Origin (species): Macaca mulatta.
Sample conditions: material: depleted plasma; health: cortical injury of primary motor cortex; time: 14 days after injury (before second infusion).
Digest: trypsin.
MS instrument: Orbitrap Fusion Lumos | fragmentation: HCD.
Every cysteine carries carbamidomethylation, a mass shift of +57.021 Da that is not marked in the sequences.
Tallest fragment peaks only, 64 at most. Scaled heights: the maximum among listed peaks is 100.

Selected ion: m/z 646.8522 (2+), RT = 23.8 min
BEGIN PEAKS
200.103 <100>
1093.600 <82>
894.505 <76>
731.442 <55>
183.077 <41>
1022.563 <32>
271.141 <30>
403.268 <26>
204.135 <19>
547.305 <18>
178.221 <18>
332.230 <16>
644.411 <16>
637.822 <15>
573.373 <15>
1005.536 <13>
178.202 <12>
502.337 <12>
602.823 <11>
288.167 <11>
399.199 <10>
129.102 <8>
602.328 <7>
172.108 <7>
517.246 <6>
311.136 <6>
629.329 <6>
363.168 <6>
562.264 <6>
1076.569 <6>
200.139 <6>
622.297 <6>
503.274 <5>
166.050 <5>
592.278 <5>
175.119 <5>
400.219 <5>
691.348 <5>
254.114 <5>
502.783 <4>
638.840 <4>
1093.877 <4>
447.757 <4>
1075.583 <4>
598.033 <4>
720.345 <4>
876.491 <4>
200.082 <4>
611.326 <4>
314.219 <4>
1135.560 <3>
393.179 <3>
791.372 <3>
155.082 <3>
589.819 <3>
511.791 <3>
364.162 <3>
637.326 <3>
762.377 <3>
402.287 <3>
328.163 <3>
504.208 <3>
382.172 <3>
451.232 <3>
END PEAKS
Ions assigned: {"y2 +GK": 204.135, "y3 +K": 332.230, "y4 +A": 403.268, "y5 +V": 502.337, "y6 +A": 573.373, "y7 +A": 644.411, "y8 +S": 731.442, "y9 +Y": 894.505, "y9^2": 447.757, "y10 +Q": 1022.563, "y10^2": 511.791, "y11 +A": 1093.600, "y11^2": 547.305, "b2 +AQ": 200.103, "b3 +A": 271.141, "b4 +Q": 399.199, "b5 +Y": 562.264, "b8 +SAA": 791.372, "y1-H2O": 129.102, "y3-H2O": 314.219, "y9-H2O": 876.491, "y10-NH3": 1005.536, "y10-H2O^2": 502.783, "y10-NH3^2": 503.274, "y11-H2O": 1075.583, "y11-NH3": 1076.569, "y12-H2O^2": 602.328, "y12-NH3^2": 602.823, "b2-NH3": 183.077, "b3-NH3": 254.114, "b4-NH3": 382.172, "a2": 172.108, "internal AK": 200.139, "internal QAQ": 328.163, "internal AQY": 363.168, "internal YSAA": 393.179}
Candidate: AQAQYSAAVAKGK (0.99)
Modified residues: none; Molecular formula: C56H93N17O18; Monoisotopic mass: 1291.6884 Da; Share of listed intensity explained: 81%; Neutral mass: 1291.690 Da